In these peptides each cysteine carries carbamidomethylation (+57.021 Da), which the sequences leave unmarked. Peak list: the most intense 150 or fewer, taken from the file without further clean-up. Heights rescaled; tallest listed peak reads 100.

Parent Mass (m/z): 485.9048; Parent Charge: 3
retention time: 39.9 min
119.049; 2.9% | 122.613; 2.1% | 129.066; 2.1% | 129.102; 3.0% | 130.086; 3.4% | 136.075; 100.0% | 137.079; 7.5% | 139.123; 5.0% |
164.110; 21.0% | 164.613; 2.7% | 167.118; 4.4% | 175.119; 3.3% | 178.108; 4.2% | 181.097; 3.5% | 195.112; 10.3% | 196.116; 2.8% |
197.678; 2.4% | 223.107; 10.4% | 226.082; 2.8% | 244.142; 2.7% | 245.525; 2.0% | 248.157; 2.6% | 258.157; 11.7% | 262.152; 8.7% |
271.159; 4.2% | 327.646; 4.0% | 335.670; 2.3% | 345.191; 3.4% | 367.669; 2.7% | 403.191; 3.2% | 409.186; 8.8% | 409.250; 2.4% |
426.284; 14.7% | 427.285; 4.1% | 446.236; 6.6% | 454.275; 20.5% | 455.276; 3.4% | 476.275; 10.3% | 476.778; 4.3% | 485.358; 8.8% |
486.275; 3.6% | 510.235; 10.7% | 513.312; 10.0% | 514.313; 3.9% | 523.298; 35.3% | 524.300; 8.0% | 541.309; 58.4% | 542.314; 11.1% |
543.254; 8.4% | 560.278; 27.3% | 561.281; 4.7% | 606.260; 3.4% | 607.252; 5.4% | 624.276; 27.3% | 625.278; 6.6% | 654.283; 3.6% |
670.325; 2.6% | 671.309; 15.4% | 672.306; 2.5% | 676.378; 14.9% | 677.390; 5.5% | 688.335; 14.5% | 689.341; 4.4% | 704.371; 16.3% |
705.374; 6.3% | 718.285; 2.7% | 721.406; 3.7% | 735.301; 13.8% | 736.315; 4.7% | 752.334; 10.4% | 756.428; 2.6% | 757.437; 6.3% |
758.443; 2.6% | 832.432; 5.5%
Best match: RTPVSYQNTM(+15.99)SR, probability 99%
Mods: oxidation on M10; Matched intensity: 73%; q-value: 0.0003; Precursor neutral mass: 1454.693 Da
Ions assigned:
136.075  Y immonium
137.079  Y immonium 13C
175.119  y1
178.108  b3++
244.142  y2-H2O
258.157  b2
262.152  y2
271.159  b5++
345.191  y3-CH4SO
367.669  y6-H2O++
409.186  y3
426.284  a4
427.285  a4 13C
446.236  y4-CH4SO
454.275  b4
455.276  b4 13C
510.235  y4
513.312  a5
514.313  a5 13C
523.298  b5-H2O
524.300  b5-H2O 13C
541.309  b5
542.314  b5 13C
560.278  y5-CH4SO
561.281  y5-CH4SO 13C
606.260  y5-H2O
607.252  y5-NH3
624.276  y5
625.278  y5 13C
676.378  a6
688.335  y6-CH4SO
689.341  y6-CH4SO 13C
704.371  b6
705.374  b6 13C
735.301  y6-NH3
752.334  y6
832.432  b7

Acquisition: Protein cleavage by trypsin. Fragmentation mode: HCD.